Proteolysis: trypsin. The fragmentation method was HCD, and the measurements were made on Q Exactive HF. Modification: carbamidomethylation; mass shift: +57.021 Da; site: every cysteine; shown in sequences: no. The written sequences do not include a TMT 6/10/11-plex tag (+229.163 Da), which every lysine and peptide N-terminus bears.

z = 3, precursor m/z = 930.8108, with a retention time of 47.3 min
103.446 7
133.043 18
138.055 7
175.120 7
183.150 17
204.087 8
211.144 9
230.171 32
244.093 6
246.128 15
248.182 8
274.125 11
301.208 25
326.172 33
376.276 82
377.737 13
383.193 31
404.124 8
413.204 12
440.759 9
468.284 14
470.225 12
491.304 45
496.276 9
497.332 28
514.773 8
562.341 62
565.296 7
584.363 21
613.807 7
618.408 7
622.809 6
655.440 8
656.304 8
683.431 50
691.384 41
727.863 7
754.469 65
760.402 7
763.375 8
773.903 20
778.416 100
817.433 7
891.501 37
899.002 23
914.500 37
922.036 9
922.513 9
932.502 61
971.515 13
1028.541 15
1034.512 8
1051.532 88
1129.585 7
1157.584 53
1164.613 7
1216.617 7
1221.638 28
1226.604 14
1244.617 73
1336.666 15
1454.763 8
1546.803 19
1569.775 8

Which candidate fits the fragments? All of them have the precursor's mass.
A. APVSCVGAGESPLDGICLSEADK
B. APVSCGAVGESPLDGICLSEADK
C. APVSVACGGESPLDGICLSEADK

Chosen: C (APVSVACGGESPLDGICLSEADK).

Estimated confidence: 99%
Annotation: 133.043 is immonium C(cam) | 183.150 is int PL-CO | 211.144 is int PL | 230.171 is cleaved tag | 244.093 is int GGE | 246.128 is int IC-CO | 274.125 is int IC | 301.208 is b1 | 326.172 is int PLD | 376.276 is y1 | 383.193 is int PLDG | 404.124 is int CGGE | 413.204 is int SPLD | 491.304 is y2 | 496.276 is int PLDGI | 497.332 is b3 | 562.341 is y3 | 584.363 is b4 | 655.440 is a5 | 656.304 is int PLDGIC | 683.431 is b5 | 691.384 is y4 | 754.469 is b6 | 760.402 is y5-H2O | 773.903 is y12(2+) | 778.416 is y5 | 891.501 is y6 | 914.500 is b7 | 971.515 is b8 | 1028.541 is b9 | 1034.512 is y7-NH3 | 1051.532 is y7 | 1129.585 is a10 | 1157.584 is b10 | 1164.613 is y8 | 1216.617 is a11 | 1221.638 is y9 | 1226.604 is b11-H2O | 1244.617 is b11 | 1336.666 is y10 | 1454.763 is b13 | 1546.803 is y12 | 1569.775 is b14